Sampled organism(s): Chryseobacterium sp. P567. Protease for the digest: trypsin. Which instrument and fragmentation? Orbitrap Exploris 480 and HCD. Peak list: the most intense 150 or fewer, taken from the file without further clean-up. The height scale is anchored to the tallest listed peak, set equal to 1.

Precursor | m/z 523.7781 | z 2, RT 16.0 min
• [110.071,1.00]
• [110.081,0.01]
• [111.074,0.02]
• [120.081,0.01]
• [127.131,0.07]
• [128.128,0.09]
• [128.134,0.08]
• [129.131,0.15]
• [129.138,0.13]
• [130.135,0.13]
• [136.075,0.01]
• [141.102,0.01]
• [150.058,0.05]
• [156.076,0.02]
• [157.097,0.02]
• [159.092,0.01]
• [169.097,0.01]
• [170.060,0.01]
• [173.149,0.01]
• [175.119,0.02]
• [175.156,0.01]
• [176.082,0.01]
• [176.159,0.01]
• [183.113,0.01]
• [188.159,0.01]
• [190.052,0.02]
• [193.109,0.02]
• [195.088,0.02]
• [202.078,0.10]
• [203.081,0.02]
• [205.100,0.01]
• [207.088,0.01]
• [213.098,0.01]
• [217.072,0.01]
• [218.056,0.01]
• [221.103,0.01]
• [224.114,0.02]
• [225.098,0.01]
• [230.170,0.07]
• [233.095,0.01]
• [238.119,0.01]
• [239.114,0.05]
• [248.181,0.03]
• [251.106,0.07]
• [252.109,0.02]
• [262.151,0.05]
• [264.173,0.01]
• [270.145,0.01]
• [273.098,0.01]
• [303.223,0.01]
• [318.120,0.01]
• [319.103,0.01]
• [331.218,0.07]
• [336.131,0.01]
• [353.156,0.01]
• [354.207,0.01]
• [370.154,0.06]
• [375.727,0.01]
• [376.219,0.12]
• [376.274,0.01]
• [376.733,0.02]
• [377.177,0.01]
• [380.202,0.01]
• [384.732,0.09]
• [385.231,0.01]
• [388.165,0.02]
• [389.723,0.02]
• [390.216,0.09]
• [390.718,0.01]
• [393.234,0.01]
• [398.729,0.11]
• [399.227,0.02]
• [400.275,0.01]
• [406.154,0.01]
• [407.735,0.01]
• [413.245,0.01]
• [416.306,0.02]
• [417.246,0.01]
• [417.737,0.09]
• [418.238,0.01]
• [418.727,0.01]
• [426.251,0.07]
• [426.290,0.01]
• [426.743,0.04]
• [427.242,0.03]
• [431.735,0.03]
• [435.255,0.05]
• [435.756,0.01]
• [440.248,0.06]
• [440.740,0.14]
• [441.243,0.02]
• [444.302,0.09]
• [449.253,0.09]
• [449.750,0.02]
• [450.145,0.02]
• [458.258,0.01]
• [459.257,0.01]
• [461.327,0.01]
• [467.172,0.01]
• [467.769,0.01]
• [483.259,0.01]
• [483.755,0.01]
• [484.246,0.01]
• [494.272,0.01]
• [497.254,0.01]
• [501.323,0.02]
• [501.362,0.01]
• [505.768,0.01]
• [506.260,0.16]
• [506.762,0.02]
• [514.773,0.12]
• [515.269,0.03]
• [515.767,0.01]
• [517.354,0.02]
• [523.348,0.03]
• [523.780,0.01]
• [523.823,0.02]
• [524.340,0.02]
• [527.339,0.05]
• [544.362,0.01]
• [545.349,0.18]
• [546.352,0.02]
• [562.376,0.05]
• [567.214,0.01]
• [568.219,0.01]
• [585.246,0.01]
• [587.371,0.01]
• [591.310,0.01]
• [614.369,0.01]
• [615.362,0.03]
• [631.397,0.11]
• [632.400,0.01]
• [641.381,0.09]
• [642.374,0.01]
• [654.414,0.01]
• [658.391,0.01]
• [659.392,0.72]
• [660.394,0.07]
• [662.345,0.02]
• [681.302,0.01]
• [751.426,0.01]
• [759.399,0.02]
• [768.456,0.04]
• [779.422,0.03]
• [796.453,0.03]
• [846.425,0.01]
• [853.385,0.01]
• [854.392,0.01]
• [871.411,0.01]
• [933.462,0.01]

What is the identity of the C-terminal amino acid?
It is methionine (M).

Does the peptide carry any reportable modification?
Yes; a TMT 6/10/11-plex tag on the N-terminus.

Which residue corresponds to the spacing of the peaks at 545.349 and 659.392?
The difference is 114.043, which corresponds to asparagine (N), residue mass 114.043.

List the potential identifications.
[+229.1629]-TLTNHTM, very strong

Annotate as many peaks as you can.
H immonium: 110.071
H immonium+i: 111.074
reporter ion: 127.131
reporter ion: 128.128
reporter ion: 128.134
reporter ion: 129.131
reporter ion: 129.138
reporter ion: 130.135
y1: 150.058
HT-18 internal: 221.103
NH-28 internal: 224.114
intact tag: 230.170
y2-18: 233.095
HT internal: 239.114
y2: 251.106
NH internal: 252.109
a1: 303.223
b1: 331.218
TNH internal: 353.156
y3-18: 370.154
y3: 388.165
b5-18^2: 389.723
b5-17^2: 390.216
b5-17^2+i: 390.718
b5^2: 398.729
b5^2+i: 399.227
a2: 416.306
b2-18: 426.290
b6-18^2: 440.248
b6-17^2: 440.740
b6-17^2+i: 441.243
b2: 444.302
b6^2: 449.253
b6^2+i: 449.750
p-18^2: 514.773
a3: 517.354
p^2: 523.780
b3-18: 527.339
b3: 545.349
b3+i: 546.352
y5-18: 585.246
a4: 631.397
a4+i: 632.400
b4-18: 641.381
b4: 659.392
b4+i: 660.394
a5: 768.456
b5-17: 779.422
b5: 796.453